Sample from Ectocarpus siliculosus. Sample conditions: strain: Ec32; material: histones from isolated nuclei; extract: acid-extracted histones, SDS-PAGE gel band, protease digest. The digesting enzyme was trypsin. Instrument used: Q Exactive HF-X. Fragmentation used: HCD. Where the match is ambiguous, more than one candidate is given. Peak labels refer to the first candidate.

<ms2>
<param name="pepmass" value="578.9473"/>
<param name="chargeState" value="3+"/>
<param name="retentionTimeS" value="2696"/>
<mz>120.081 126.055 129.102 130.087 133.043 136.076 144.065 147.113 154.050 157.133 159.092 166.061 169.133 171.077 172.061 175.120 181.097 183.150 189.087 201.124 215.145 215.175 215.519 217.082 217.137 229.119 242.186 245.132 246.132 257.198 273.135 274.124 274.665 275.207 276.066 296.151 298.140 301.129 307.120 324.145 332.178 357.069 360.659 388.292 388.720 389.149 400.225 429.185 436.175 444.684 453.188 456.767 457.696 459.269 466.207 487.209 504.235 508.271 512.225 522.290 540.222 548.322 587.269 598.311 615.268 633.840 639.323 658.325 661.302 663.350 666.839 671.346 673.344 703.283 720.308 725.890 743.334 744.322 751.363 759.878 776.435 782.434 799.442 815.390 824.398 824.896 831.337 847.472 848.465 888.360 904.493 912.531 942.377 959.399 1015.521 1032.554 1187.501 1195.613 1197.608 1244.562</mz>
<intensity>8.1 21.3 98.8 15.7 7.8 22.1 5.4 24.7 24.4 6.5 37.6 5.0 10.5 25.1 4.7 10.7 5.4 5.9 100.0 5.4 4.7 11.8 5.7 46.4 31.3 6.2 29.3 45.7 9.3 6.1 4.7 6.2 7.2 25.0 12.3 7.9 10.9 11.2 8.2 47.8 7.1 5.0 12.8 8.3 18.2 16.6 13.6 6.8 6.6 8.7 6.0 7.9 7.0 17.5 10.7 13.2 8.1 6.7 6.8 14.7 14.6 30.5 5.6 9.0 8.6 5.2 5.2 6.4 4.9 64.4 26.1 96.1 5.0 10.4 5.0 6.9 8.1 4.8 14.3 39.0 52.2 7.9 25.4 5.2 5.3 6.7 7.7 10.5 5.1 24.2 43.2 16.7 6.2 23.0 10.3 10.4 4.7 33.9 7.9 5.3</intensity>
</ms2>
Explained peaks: 147.113: y1 +K; 275.207: y2 +K; 388.292: y3 +L; 548.322: y4 +C(+57.02); 274.665: y4^2; 663.350: y5 +D; 332.178: y5^2; 776.435: y6 +L; 388.720: y6^2; 847.472: y7 +A; 904.493: y8 +G; 1032.554: y9 +Q; 1195.613: y10 +Y; 598.311: y10^2; 666.839: y11^2 +H; 759.878: y12^2 +W; 824.398: y13^2 +E; 217.082: b2 +SE; 540.222: b4 +WH; 703.283: b5 +Y; 831.337: b6 +Q; 888.360: b7 +G; 444.684: b7^2; 959.399: b8 +A; 1187.501: b10 +LD; 129.102: y1-H2O; 130.087: y1-NH3; 257.198: y2-H2O; 1015.521: y9-NH3; 508.271: y9-NH3^2; 658.325: y11-NH3^2; 751.363: y12-NH3^2; 815.390: y13-H2O^2; 436.175: b7-NH3^2; 942.377: b8-NH3; 189.087: a2; 512.225: a4; 201.124: int(LD-CO); 229.119: int(LD); 242.186: int(LK); 273.135: int(HY-CO); 274.124: int(C(+57.02)L); 276.066: int(DC(+57.02)); 296.151: int(WH-CO); 301.129: int(HY); 324.145: int(WH); 389.149: int(LDC(+57.02)); 429.185: int(HYQ); 453.188: int(EWH); 487.209: int(WHY); 615.268: int(WHYQ); 133.043: imm C(cam); 136.076: imm Y; 159.092: imm W; 824.896: y13^2 iso1
Suggested sequence: SEWHYQGALDC(+57.02)LKK
Posterior probability: 99%
Calculated mass: 1733.8195 Da; Matched intensity: 66%; Backbone bonds with an ion: 13 of 13; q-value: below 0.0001; Species: Ectocarpus siliculosus; Observed mass: 1733.820 Da; Residues whose order the peaks leave open: none